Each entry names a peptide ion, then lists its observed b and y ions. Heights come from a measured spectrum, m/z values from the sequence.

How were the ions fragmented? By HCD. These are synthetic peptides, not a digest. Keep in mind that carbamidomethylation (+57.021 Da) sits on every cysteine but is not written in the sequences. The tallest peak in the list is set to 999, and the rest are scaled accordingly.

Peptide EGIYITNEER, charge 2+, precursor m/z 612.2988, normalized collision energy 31
mass=648.295;height=999 = y5
mass=924.442;height=823 = y7
mass=761.379;height=617 = y6
mass=187.071;height=239 = b2
mass=300.155;height=218 = b3
mass=547.247;height=129 = y4
mass=175.119;height=93 = y1
mass=304.162;height=80 = y2
mass=463.219;height=61 = b4
mass=433.204;height=40 = y3
mass=1037.526;height=20 = y8
mass=1094.548;height=17 = y9
mass=462.725;height=16 = y7^2

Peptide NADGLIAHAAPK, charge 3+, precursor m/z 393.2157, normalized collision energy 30
mass=594.336;height=999 = y6
mass=354.214;height=736 = y7^2
mass=244.166;height=624 = y2
mass=707.420;height=523 = y7
mass=262.153;height=416 = y5^2
mass=297.672;height=396 = y6^2
mass=386.240;height=364 = y4
mass=523.299;height=362 = y5
mass=147.113;height=300 = y1
mass=315.203;height=245 = y3
mass=186.087;height=240 = b2
mass=439.266;height=174 = y9^2
mass=410.756;height=126 = y8^2
mass=496.780;height=36 = y10^2

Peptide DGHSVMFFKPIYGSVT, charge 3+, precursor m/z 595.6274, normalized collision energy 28
mass=120.066;height=999 = y1
mass=110.071;height=351 = immonium H
mass=921.392;height=350 = b8
mass=783.874;height=349 = b14^2
mass=627.255;height=294 = b6
mass=496.215;height=269 = b5
mass=630.316;height=255 = b11^2
mass=774.324;height=247 = b7
mass=397.147;height=198 = b4
mass=310.115;height=194 = b3
mass=740.358;height=164 = b13^2
mass=219.134;height=136 = y2
mass=711.847;height=79 = b12^2
mass=1049.487;height=75 = b9
mass=738.384;height=62 = y13^2
mass=833.408;height=44 = b15^2
mass=1259.624;height=29 = b11
mass=736.388;height=26 = y7
mass=173.056;height=13 = b2

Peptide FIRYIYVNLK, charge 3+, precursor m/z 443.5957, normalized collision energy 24
mass=636.372;height=999 = y5
mass=591.356;height=897 = y9^2
mass=534.814;height=774 = y8^2
mass=473.308;height=584 = y4
mass=693.408;height=481 = b5
mass=580.324;height=371 = b4
mass=374.240;height=301 = y3
mass=856.472;height=152 = b6
mass=318.689;height=136 = y5^2
mass=260.197;height=90 = y2
mass=417.261;height=88 = b3
mass=147.113;height=76 = y1
mass=290.666;height=72 = b4^2
mass=347.208;height=59 = b5^2
mass=261.160;height=50 = b2
mass=749.456;height=36 = y6
mass=1069.583;height=29 = b8
mass=237.158;height=26 = y4^2
mass=428.739;height=26 = b6^2
mass=955.540;height=21 = b7
mass=912.519;height=8 = y7
mass=209.134;height=7 = b3^2

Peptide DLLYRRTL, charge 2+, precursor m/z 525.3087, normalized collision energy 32
mass=467.795;height=999 = y7^2
mass=411.253;height=839 = y6^2
mass=229.118;height=439 = b2
mass=409.238;height=115 = b6^2
mass=389.251;height=105 = y3
mass=354.711;height=84 = y5^2
mass=459.761;height=79 = b7^2
mass=342.202;height=61 = b3
mass=132.102;height=48 = y1
mass=233.150;height=25 = y2
mass=273.180;height=9 = y4^2

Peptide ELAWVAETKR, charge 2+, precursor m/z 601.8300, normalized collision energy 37
mass=604.341;height=999 = y5
mass=703.410;height=995 = y6
mass=889.489;height=559 = y7
mass=960.526;height=536 = y8
mass=243.134;height=328 = b2
mass=175.119;height=232 = y1
mass=314.171;height=168 = b3
mass=533.304;height=158 = y4
mass=404.262;height=149 = y3
mass=445.248;height=47 = y7^2
mass=303.214;height=46 = y2
mass=500.250;height=35 = b4
mass=352.208;height=31 = y6^2
mass=480.767;height=30 = y8^2
mass=302.674;height=16 = y5^2
mass=599.319;height=13 = b5
mass=1073.610;height=13 = y9

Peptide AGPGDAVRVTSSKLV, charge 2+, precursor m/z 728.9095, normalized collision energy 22
mass=670.370;height=999 = b14^2
mass=613.828;height=493 = b13^2
mass=664.880;height=100 = y13^2
mass=231.170;height=49 = y2
mass=1098.554;height=48 = b12
mass=924.490;height=44 = b10
mass=398.167;height=43 = b5
mass=1226.649;height=32 = b13
mass=533.329;height=32 = y5
mass=693.391;height=29 = y14^2
mass=359.265;height=28 = y3
mass=1059.652;height=23 = y10
mass=823.442;height=22 = b9
mass=1011.522;height=20 = b11
mass=446.297;height=20 = y4
mass=724.374;height=19 = b8
mass=889.547;height=19 = y8
mass=568.273;height=14 = b7
mass=634.377;height=13 = y6
mass=530.330;height=12 = y10^2
mass=283.140;height=12 = b4

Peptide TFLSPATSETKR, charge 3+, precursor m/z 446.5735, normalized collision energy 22
mass=545.299;height=999 = y10^2
mass=445.241;height=678 = y8^2
mass=488.757;height=486 = y9^2
mass=249.123;height=280 = b2
mass=618.833;height=94 = y11^2
mass=546.292;height=83 = b5
mass=889.474;height=57 = y8
mass=721.384;height=41 = y6
mass=362.207;height=31 = b3
mass=620.336;height=28 = y5
mass=792.421;height=26 = y7
mass=449.239;height=12 = b4
mass=396.714;height=10 = y7^2
mass=533.304;height=10 = y4
mass=404.262;height=10 = y3
mass=361.196;height=10 = y6^2
mass=175.119;height=9 = y1
mass=310.672;height=4 = y5^2
mass=976.506;height=3 = y9
mass=303.214;height=2 = y2

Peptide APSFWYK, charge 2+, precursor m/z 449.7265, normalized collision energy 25
mass=414.208;height=999 = y6^2
mass=730.356;height=378 = y5
mass=827.409;height=111 = y6
mass=169.097;height=105 = b2
mass=643.324;height=69 = y4
mass=496.255;height=56 = y3
mass=310.176;height=47 = y2
mass=147.113;height=32 = y1
mass=256.129;height=13 = b3
mass=365.682;height=8 = y5^2
mass=589.277;height=5 = b5
mass=752.340;height=3 = b6
mass=403.198;height=3 = b4

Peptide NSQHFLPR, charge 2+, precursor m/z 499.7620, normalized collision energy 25
mass=669.383;height=999 = y5
mass=532.324;height=759 = y4
mass=442.741;height=586 = y7^2
mass=272.172;height=579 = y2
mass=385.256;height=465 = y3
mass=335.195;height=338 = y5^2
mass=467.200;height=308 = b4
mass=727.352;height=304 = b6
mass=614.268;height=277 = b5
mass=797.442;height=236 = y6
mass=399.224;height=212 = y6^2
mass=330.141;height=173 = b3
mass=202.082;height=131 = b2
mass=175.119;height=127 = y1
mass=884.474;height=29 = y7
mass=824.405;height=16 = b7

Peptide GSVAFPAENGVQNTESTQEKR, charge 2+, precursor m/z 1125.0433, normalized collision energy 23
mass=894.430;height=999 = y16^2
mass=1787.852;height=406 = y16
mass=967.964;height=321 = y17^2
mass=315.166;height=245 = b4
mass=462.235;height=225 = b5
mass=1376.676;height=211 = y12
mass=1003.482;height=187 = y18^2
mass=1490.719;height=143 = y13
mass=1220.587;height=133 = y10
mass=303.214;height=124 = y2
mass=175.119;height=121 = y1
mass=748.395;height=100 = y6
mass=759.367;height=91 = b8
mass=1092.528;height=84 = y9
mass=877.437;height=59 = y7
mass=244.129;height=58 = b3
mass=1029.500;height=53 = b11
mass=978.485;height=53 = y8
mass=1053.016;height=45 = y19^2
mass=1619.762;height=42 = y14
mass=560.315;height=42 = y4
mass=873.410;height=39 = b9
mass=559.287;height=29 = b6
mass=1157.559;height=28 = b12
mass=1690.799;height=28 = y15
mass=1501.692;height=27 = b15
mass=661.363;height=23 = y5
mass=432.257;height=23 = y3
mass=1319.655;height=20 = y11
mass=1946.873;height=19 = b19
mass=630.325;height=17 = b7
mass=688.842;height=15 = y12^2

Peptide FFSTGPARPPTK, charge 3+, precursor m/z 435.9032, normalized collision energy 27
mass=506.283;height=999 = y10^2
mass=412.243;height=504 = y8^2
mass=579.817;height=290 = y11^2
mass=462.767;height=275 = y9^2
mass=823.478;height=264 = y8
mass=383.732;height=258 = y7^2
mass=766.457;height=142 = y7
mass=295.144;height=132 = b2
mass=442.266;height=114 = y4
mass=147.113;height=70 = y1
mass=669.404;height=41 = y6
mass=924.526;height=40 = y9
mass=598.367;height=33 = y5
mass=1011.558;height=13 = y10
mass=345.213;height=12 = y3
mass=382.176;height=11 = b3
mass=248.160;height=5 = y2
mass=529.775;height=2 = b10^2